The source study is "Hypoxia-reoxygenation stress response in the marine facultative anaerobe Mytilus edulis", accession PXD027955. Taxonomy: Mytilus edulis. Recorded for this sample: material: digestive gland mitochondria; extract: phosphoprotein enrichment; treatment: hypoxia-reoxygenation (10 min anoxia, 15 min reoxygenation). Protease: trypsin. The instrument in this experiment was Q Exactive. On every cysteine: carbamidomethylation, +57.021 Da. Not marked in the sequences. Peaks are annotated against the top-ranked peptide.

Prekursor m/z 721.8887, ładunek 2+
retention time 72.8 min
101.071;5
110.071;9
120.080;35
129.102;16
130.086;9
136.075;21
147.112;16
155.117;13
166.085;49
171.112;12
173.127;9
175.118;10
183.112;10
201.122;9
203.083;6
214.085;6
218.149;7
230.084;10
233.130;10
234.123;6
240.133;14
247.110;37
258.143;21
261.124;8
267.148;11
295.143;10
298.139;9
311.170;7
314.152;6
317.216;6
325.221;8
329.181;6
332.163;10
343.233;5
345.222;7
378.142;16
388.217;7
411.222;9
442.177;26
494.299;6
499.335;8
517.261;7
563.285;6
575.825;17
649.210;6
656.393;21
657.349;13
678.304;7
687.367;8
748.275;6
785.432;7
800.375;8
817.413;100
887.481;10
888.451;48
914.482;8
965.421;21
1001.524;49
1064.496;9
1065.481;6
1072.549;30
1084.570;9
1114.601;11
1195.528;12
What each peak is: 147.112 y1+ +K, 656.393 y6+, 785.432 y7+ +E, 914.482 y8+ +E, 1072.549 y10+ +AS, 171.112 b2+ +LG, 258.143 b3+ +S, 129.102 y1-H2O+, 130.086 y1-NH3+, 240.133 b3-H2O+, 298.139 int(EPA), 329.181 int(GSIA), 411.222 int(PAEI)
Leading candidate: LGSIASEEPAEIVK - confident
PTMs: none
Elemental formula: C63H107N15O23
Calculated mass: 1441.7664 Da
Mass error: -2.5 ppm
Matched intensity: 19%
Bond coverage: 7 of 13
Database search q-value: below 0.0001
Protein: Cytochrome P450 (MEDL_55376, A0A8S3ULQ4)
Protein's organism: Mytilus edulis
Observed mass: 1441.763 Da
Order taken from the database: L1-G2, A5-S6, P9-V13